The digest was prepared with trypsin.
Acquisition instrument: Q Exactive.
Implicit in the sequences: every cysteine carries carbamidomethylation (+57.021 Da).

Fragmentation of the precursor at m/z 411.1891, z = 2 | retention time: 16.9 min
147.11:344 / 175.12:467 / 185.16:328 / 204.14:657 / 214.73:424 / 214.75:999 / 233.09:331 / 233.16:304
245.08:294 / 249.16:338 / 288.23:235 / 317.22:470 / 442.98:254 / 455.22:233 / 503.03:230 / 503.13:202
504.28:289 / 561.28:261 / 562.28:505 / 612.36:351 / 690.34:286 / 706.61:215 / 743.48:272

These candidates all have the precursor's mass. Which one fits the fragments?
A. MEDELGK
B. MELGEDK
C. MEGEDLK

A

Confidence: 0.99
Peak labels:
* 147.11 = y1
* 204.14 = y2
* 233.09 = a2
* 317.22 = y3
* 561.28 = y5
* 690.34 = y6